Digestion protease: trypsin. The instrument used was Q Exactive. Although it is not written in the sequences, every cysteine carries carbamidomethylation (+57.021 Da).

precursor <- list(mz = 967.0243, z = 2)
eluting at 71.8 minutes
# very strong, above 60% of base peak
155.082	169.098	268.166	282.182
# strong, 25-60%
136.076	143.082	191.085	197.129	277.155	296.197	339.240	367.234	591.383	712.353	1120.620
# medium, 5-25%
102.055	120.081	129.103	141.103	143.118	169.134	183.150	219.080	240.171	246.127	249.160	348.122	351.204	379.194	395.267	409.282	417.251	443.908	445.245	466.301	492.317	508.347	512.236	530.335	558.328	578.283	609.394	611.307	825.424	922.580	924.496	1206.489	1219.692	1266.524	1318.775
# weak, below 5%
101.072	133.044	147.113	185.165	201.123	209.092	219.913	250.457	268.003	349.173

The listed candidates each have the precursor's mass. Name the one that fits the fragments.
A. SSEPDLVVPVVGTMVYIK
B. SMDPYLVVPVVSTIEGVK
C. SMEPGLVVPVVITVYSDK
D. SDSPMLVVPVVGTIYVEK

C = SMEPGLVVPVVITVYSDK.

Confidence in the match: 0.99
Assigned peaks: 102.055 -> imm(E), 129.103 -> y(1)-H2O, 136.076 -> imm(Y), 147.113 -> y(1), 191.085 -> a(2), 219.080 -> b(2), 268.166 -> int. PGL, 296.197 -> int. VVP, 348.122 -> b(3), 349.173 -> y(3), 367.234 -> int. PGLV, 395.267 -> int. VVPV, 409.282 -> int. LVVP, 466.301 -> int. PGLVV, 512.236 -> y(4), 609.394 -> int. PVVITV, 611.307 -> y(5), 712.353 -> y(6), 825.424 -> y(7), 924.496 -> y(8), 1120.620 -> y(10), 1219.692 -> y(11), 1318.775 -> y(12)